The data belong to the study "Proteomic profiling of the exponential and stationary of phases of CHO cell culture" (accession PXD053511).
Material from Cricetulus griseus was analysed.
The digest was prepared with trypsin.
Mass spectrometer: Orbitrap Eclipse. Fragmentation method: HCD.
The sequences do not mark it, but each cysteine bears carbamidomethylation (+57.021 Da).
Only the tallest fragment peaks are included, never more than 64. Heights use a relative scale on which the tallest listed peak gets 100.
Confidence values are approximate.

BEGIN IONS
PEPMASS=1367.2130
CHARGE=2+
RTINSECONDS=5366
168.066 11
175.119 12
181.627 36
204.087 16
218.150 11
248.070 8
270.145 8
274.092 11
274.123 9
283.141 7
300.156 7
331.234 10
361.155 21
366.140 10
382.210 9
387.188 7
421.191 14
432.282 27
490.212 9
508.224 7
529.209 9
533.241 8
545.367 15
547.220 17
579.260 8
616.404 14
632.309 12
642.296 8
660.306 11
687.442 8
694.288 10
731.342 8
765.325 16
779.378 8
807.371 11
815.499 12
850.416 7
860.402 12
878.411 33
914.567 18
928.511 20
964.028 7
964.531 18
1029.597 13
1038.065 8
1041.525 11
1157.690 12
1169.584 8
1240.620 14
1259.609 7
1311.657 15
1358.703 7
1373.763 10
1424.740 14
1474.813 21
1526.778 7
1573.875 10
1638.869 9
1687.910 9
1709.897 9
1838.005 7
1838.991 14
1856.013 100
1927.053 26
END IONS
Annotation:
- y_2, 218.150
- int(SC), 248.070
- int(CL), 274.123
- int(PAN), 283.141
- b_3, 300.156
- y_3, 331.234
- int(SCL), 361.155
- int(PANV), 382.210
- b_4, 387.188
- int(CLF), 421.191
- y_4, 432.282
- int(SCLF), 508.224
- b_5-H2O, 529.209
- y_5, 545.367
- b_5, 547.220
- y_6, 616.404
- a_6, 632.309
- b_6-H2O, 642.296
- b_6, 660.306
- y_7, 687.442
- a_7, 779.378
- b_7, 807.371
- y_8, 815.499
- a_8, 850.416
- b_8-H2O, 860.402
- b_8, 878.411
- y_9, 914.567
- y_18 2+, 928.511
- y_19 2+, 964.028
- y_10, 1029.597
- y_11, 1157.690
- b_12, 1259.609
- precursor-NH3 2+, 1358.703
- y_13, 1373.763
- y_14, 1474.813
- y_15, 1573.875
- y_16, 1687.910
- y_18-H2O, 1838.005
- y_18-NH3, 1838.991
- y_18, 1856.013
- y_19, 1927.053
Proposed peptides:
- LGESCLFAPANVTSEKDVQAALTLAK (0.99)
PTMs: only the fixed ones
Calculated monoisotopic mass: 2732.4055 Da
Bonds covered: 20 of 25
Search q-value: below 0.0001
Species: Cricetulus griseus
Order not fixed by the main ion series: L1-E3, P9-A10, S14-E15, A25-K26